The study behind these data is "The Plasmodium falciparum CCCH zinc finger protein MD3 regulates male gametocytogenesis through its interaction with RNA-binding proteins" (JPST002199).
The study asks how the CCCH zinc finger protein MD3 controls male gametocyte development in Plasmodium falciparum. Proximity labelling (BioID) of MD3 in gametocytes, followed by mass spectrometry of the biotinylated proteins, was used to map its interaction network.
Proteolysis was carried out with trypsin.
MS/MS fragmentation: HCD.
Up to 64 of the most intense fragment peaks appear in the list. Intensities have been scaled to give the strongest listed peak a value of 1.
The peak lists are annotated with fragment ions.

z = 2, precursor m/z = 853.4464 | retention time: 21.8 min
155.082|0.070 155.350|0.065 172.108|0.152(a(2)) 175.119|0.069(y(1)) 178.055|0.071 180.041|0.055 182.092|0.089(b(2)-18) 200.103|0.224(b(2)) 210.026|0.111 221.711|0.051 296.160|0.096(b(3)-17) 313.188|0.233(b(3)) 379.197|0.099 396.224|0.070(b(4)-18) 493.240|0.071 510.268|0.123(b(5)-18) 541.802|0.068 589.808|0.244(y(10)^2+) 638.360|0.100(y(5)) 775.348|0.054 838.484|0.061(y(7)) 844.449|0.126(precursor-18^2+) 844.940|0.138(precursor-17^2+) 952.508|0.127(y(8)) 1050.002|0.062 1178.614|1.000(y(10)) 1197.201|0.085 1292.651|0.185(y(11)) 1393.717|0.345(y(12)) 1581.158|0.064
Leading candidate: QAITNPENTVYATKR
Confidence: almost certain
Molecular formula: C73H120N22O25
Calculated monoisotopic mass: 1704.8795 Da
Error: -0.7 ppm
Residues whose order the peaks leave open: Q1-A2, P6-E7, T9-V10, Y11-K14